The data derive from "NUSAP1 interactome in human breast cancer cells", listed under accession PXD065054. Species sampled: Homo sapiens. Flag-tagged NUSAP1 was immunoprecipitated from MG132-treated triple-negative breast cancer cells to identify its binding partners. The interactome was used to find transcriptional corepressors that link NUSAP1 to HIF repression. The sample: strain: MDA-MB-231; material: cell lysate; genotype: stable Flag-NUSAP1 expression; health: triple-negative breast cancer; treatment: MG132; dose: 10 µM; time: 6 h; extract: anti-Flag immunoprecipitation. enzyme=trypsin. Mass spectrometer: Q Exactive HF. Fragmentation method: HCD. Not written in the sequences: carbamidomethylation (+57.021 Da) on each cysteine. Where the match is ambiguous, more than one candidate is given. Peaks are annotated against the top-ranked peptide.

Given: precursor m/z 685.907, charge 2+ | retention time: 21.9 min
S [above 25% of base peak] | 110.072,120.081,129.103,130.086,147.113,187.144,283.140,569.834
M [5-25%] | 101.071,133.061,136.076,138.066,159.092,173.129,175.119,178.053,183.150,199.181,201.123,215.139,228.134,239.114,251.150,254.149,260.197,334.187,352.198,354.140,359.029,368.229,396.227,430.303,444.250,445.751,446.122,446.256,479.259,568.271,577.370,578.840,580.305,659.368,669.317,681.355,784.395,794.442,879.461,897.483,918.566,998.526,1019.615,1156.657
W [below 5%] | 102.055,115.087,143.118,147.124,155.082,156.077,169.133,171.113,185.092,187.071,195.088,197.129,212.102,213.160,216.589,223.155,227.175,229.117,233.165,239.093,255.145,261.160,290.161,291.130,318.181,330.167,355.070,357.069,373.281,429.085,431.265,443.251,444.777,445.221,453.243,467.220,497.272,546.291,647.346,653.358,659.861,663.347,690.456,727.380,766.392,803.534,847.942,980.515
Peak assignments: [(110.07, "immonium H"), (120.08, "immonium F"), (129.10, "y1-H2O"), (130.09, "y1-NH3"), (143.12, "internal GL-CO"), (147.11, "y1"), (171.11, "internal GL"), (187.14, "a2"), (197.13, "b2-H2O"), (199.18, "internal IL-CO"), (201.12, "internal DI-CO"), (215.14, "b2"), (223.16, "internal LH-CO"), (227.18, "internal IL"), (229.12, "internal DI"), (233.17, "internal LF-CO"), (239.11, "internal HT"), (251.15, "internal LH"), (260.20, "y2"), (261.16, "internal LF"), (318.18, "internal LFG"), (330.17, "internal TDI"), (334.19, "b3-H2O"), (352.20, "b3"), (354.14, "internal HTD"), (373.28, "y3"), (430.30, "y4"), (431.27, "internal ILFG"), (443.25, "internal TDIL"), (453.24, "b4"), (568.27, "b5"), (569.83, "y10-H2O++"), (577.37, "y5"), (578.84, "y10++"), (653.36, "a6"), (663.35, "b6-H2O"), (681.36, "b6"), (690.46, "y6"), (794.44, "b7"), (803.53, "y7"), (918.57, "y8"), (980.52, "b9-H2O"), (998.53, "b9"), (1019.62, "y9"), (1156.66, "y10")]
Peptide: TLHTDILFGLIK
Assignment confidence: 0.99
Modified residues: none; Elemental formula: C65H107N15O17; Calculated monoisotopic mass: 1369.7969 Da; Intensity explained: 62%; Cleavages seen: 10 of 11; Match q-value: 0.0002; From protein: Pre-mRNA-splicing factor ATP-dependent RNA helicase DHX16 (DHX16, O60231); Location: 526-537; Stretches of unproven order: T1-L2